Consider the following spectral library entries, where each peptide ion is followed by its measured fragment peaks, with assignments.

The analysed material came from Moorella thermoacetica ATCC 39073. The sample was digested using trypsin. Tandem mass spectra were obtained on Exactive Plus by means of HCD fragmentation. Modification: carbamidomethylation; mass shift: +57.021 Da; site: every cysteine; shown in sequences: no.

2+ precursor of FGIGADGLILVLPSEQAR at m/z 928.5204
687.339 ... 999 = y_6+ | 1012.576 ... 960 = y_9+ | 800.423 ... 801 = y_7+ | 1125.659 ... 666 = y_10+ | 899.491 ... 594 = y_8+ | 1410.793 ... 373 = y_13+ | 1295.767 ... 298 = y_12+ | 136.075 ... 280
569.290 ... 212 | 175.119 ... 197 = y_1+ | 343.199 ... 178 | 1538.855 ... 146 = y_15+ | 688.333 ... 144 | 1238.748 ... 136 = y_11+ | 129.102 ... 127 | 713.352 ... 127 = b_8-H2O+
342.129 ... 127 | 470.308 ... 122 | 729.455 ... 119 | 701.340 ... 117 | 703.373 ... 115 = a_8+ | 657.611 ... 115 | 333.154 ... 114 | 731.367 ... 111 = b_8+
657.415 ... 110 | 235.144 ... 110 | 612.980 ... 109 | 685.028 ... 100 | 414.195 ... 99 | 707.039 ... 98 | 635.403 ... 97 | 552.263 ... 93
418.245 ... 90 | 707.239 ... 90 | 662.611 ... 88 | 823.520 ... 87 | 844.456 ... 84 = b_9+ | 374.213 ... 83 = y_3+ | 755.470 ... 82 | 613.188 ... 79
1481.842 ... 76 = y_14+ | 911.771 ... 74 | 639.000 ... 74 | 527.284 ... 73 | 600.282 ... 72 = b_7-H2O+ | 590.773 ... 72 | 211.144 ... 70 = internal LP | 925.558 ... 70
679.629 ... 68 | 826.456 ... 68 = b_9-H2O+ | 911.524 ... 67 | 707.443 ... 67 | 684.832 ... 67 | 711.047 ... 67 | 612.784 ... 66 | 228.171 ... 66
205.098 ... 66 = b_2+ | 756.873 ... 66 | 590.292 ... 66 = y_5+ | 706.841 ... 65 | 399.223 ... 65 = internal DGLI | 563.155 ... 64 | 679.827 ... 64 | 685.231 ... 64
1316.676 ... 63 | 729.257 ... 63 | 629.331 ... 62 | 710.443 ... 62 | 272.171 ... 62 | 751.468 ... 62 | 360.228 ... 62 | 213.087 ... 61
738.460 ... 61 | 757.076 ... 61 | 263.139 ... 61 | 585.571 ... 61 | 635.600 ... 61 | 299.172 ... 61 = internal GIGA | 357.178 ... 60 = internal IGAD | 286.140 ... 60 = internal DGL
806.303 ... 58 | 524.275 ... 57 | 482.263 ... 57 | 799.449 ... 56 | 670.314 ... 56 = y_6-NH3+ | 754.478 ... 56 | 635.800 ... 55 | 637.362 ... 55
686.351 ... 54 | 561.271 ... 54 = b_6+ | 661.416 ... 53 | 823.316 ... 53 | 585.365 ... 53 | 957.546 ... 53 = b_10+ | 197.129 ... 53 | 543.257 ... 53 = b_6-H2O+
1387.713 ... 53 | 670.410 ... 53 | 318.182 ... 52 = b_3+ | 666.419 ... 52
Probability: 0.99

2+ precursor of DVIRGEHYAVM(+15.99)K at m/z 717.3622
685.363 ... 999 = prec-CH4SO++ | 531.288 ... 806 | 521.258 ... 710 = b_9++ | 129.102 ... 487 = y_1-H2O+ | 294.147 ... 302 = y_2+ | 485.739 ... 288 = b_8++ | 303.177 ... 251 | 1140.578 ... 229 = b_10+
175.118 ... 212 | 570.792 ... 202 = b_10++ | 807.411 ... 201 = b_7+ | 1112.577 ... 190 = a_10+ | 1041.504 ... 187 = b_9+ | 230.150 ... 184 = y_2-CH4SO+ | 136.076 ... 156 = Y immonium | 644.313 ... 139 = b_11++
329.218 ... 124 = y_3-CH4SO+ | 147.112 ... 121 = y_1+ | 612.309 ... 115 | 393.216 ... 99 = y_3+ | 970.462 ... 99 = b_8+ | 404.207 ... 92 = b_7++ | 556.792 ... 88 | 626.125 ... 84
1141.568 ... 78 | 471.740 ... 76 | 400.255 ... 75 = y_4-CH4SO+ | 676.358 ... 69 | 942.473 ... 68 = a_8+ | 670.341 ... 67 = b_6+ | 630.497 ... 65 | 212.139 ... 44
178.053 ... 44 | 177.102 ... 44 | 708.361 ... 43 = prec-H2O++ | 415.183 ... 42 | 276.136 ... 41 = y_2-H2O+ | 676.852 ... 40 | 110.072 ... 40 = H immonium | 130.086 ... 38 = y_1-NH3+
659.852 ... 35 = y_11++ | 630.602 ... 32 | 120.081 ... 32 | 653.308 ... 31 | 286.148 ... 31 | 464.253 ... 29 = y_4+ | 143.117 ... 27 | 599.308 ... 26
621.311 ... 25 | 630.389 ... 25 | 563.315 ... 25 = y_5-CH4SO+ | 675.331 ... 24 | 507.262 ... 24 | 1013.503 ... 24 | 101.071 ... 24 | 112.087 ... 23 = R-NH3 immonium
664.843 ... 23 | 158.092 ... 23 | 484.282 ... 23 = b_4+ | 463.744 ... 22 | 666.794 ... 22 | 642.347 ... 22 | 628.335 ... 21 | 390.206 ... 21
798.390 ... 21 | 245.077 ... 21 | 441.155 ... 21 | 699.364 ... 21 | 396.270 ... 21 | 699.509 ... 21 | 171.112 ... 20 | 204.081 ... 20
136.842 ... 20 | 179.336 ... 19 | 165.865 ... 18 | 193.071 ... 18 | 327.536 ... 17
Probability: 0.99

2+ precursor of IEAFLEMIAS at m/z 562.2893
86.096 ... 999 = L/I immonium | 177.086 ... 194 = y_2+ | 243.132 ... 163 = b_2+ | 120.080 ... 154 = F immonium | 104.052 ... 139 = M immonium | 106.049 ... 128 = y_1+ | 215.136 ... 114 = a_2+ | 175.117 ... 110
129.101 ... 105 | 159.075 ... 84 = y_2-H2O+ | 217.135 ... 76 = internal MI-CO | 110.070 ... 75 | 84.081 ... 65 | 102.055 ... 62 = E immonium | 136.074 ... 61 | 314.168 ... 59 = b_3+
461.233 ... 59 = b_4+ | 703.361 ... 58 = b_6+ | 97.344 ... 56 | 374.171 ... 50 = internal LEM | 84.044 ... 34 = E-H2O immonium | 185.164 ... 32 | 390.199 ... 31 = internal FLE | 592.274 ... 31
185.127 ... 31 = internal IA | 157.132 ... 29 = internal IA-CO | 721.313 ... 27 | 219.110 ... 25 = internal AF | 348.152 ... 23 = internal EAF | 834.394 ... 23 = b_7+ | 86.060 ... 22 | 147.112 ... 22
183.147 ... 21 | 233.162 ... 21 | 197.127 ... 21 | 978.599 ... 19 | 1093.153 ... 18 | 101.070 ... 18 | 553.748 ... 18 | 521.229 ... 17
213.158 ... 17 | 545.246 ... 16 | 143.117 ... 16 | 655.537 ... 15 | 245.130 ... 15 = internal MI | 272.161 ... 14 = y_3-H2O+ | 120.934 ... 14 | 89.655 ... 14
165.443 ... 14 | 104.657 ... 13 | 80.549 ... 12
Probability: 0.99

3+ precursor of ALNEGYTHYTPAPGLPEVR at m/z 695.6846
767.439 ... 999 = y_7+ | 935.529 ... 634 = y_9+ | 157.133 ... 580 = a_2+ | 500.282 ... 538 = y_4+ | 384.223 ... 354 = y_7++ | 274.186 ... 277 = y_2+ | 175.118 ... 269 = y_1+ | 215.138 ... 245
670.387 ... 238 = y_6+ | 185.128 ... 226 = b_2+ | 155.081 ... 218 = internal PG | 1036.576 ... 217 = y_10+ | 268.164 ... 207 = internal PGL | 616.340 ... 177 | 578.295 ... 150 | 1199.639 ... 142 = y_11+
244.092 ... 137 = internal NE | 517.272 ... 127 | 243.132 ... 116 | 997.543 ... 114 | 197.128 ... 113 | 966.384 ... 111 | 691.378 ... 110 | 1150.514 ... 108 = b_10+
479.226 ... 107 | 790.380 ... 106 | 948.439 ... 103 | 950.962 ... 102 = y_17++ | 169.097 ... 97 = internal PA | 838.481 ... 90 = y_8+ | 1005.542 ... 88 | 296.160 ... 85
418.205 ... 83 | 723.305 ... 83 | 226.082 ... 82 = internal NE-H2O | 299.170 ... 82 = b_3+ | 1147.613 ... 80 | 402.175 ... 80 = internal YTH | 715.410 ... 79 | 147.112 ... 78
408.187 ... 76 | 1049.468 ... 75 = b_9+ | 483.255 ... 73 = y_4-NH3+ | 526.299 ... 71 | 344.195 ... 69 | 1318.604 ... 68 = b_12+ | 228.133 ... 66 = internal LN | 865.340 ... 65
169.133 ... 65 | 283.139 ... 65 | 307.142 ... 65 | 1076.573 ... 65 | 1151.501 ... 64 | 1134.488 ... 64 | 891.517 ... 64 | 719.343 ... 63
239.114 ... 62 = internal TH | 216.097 ... 61 = internal NE-CO | 185.164 ... 59 | 852.344 ... 59 | 1106.495 ... 59 | 1132.501 ... 58 = b_10-H2O+ | 613.368 ... 57 = y_5+ | 886.400 ... 56 = b_8+
918.483 ... 55 | 851.346 ... 55 | 301.126 ... 55 = internal HY | 187.071 ... 54 = internal EG | 622.258 ... 53 | 314.171 ... 52 | 173.128 ... 52 | 702.279 ... 52
499.277 ... 51 | 900.493 ... 51 | 201.086 ... 51 | 877.411 ... 50 | 171.113 ... 49 = internal GL | 245.128 ... 49 | 250.645 ... 48 = y_4++ | 829.425 ... 47 = y_15++
804.472 ... 47 | 227.102 ... 46 = internal PE | 347.167 ... 46 | 201.123 ... 46 | 1047.521 ... 45 | 225.122 ... 44 | 1336.701 ... 43 = y_12+ | 240.134 ... 43
187.143 ... 42 | 171.149 ... 42 | 942.452 ... 41 = y_17-NH3++ | 949.389 ... 40 | 750.417 ... 40 = y_7-NH3+ | 173.091 ... 39 | 158.092 ... 39 = y_1-NH3+ | 503.224 ... 39 = internal THYT
1194.569 ... 37 | 240.170 ... 37 | 459.194 ... 36 | 183.148 ... 36
Probability: 0.99